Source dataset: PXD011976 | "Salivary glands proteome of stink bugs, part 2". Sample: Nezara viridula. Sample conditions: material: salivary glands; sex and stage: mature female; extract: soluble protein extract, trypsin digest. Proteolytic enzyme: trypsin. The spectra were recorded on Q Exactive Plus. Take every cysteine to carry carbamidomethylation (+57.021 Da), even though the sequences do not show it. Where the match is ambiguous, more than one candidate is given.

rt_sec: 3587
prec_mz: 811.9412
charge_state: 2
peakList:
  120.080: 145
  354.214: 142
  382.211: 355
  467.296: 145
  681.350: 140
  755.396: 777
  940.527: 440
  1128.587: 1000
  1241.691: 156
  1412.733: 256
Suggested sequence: IPGNIGMFLALTGYR (prob. 90%)
Formula: C75H119N19O19S
Theoretical neutral mass: 1621.8650 Da
Precursor error: +1.7 ppm
Backbone bonds with an ion: 5 of 14
Protein match: 3-hydroxyisobutyryl-CoA hydrolase, mitochondrial (NEZAVI_LOCUS14654, A0A9P0HSC9)
Taxon: Nezara viridula
Order taken from the database: G3-N4, G6-M7, F8-R15
Explained peaks: 120.08 F immonium; 354.21 a4; 382.21 b4; 755.40 y14²⁺; 940.53 y8; 1128.59 y10; 1241.69 y11; 1412.73 y13